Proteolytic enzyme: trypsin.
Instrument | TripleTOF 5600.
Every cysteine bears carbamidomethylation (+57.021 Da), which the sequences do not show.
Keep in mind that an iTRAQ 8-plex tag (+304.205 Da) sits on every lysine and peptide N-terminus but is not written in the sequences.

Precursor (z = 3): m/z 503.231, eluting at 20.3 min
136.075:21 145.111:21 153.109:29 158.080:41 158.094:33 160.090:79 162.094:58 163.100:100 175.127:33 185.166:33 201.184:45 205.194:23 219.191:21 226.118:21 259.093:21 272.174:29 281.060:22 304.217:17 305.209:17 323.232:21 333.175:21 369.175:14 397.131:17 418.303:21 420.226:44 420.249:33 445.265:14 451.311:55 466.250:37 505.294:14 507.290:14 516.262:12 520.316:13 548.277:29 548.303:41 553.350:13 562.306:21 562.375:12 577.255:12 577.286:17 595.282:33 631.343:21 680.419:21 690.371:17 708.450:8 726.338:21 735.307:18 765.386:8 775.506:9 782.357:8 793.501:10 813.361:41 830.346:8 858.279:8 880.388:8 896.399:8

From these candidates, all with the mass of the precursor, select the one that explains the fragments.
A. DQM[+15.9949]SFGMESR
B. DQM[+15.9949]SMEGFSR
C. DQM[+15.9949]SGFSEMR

B - DQM[+15.9949]SMEGFSR. b and y ions matched: 4 for A, 6 for B and 4 for C.

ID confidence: 0.98
Fragment ions: y_1-NH3 = 158.094; b_1 = 420.249; y_4 = 466.250; a_2 = 520.316; b_2 = 548.303; y_5-H2O = 577.286; y_5 = 595.282; b_3-CH4SO = 631.343; y_6 = 726.338; b_4 = 782.357; y_7 = 813.361; b_5-NH3 = 896.399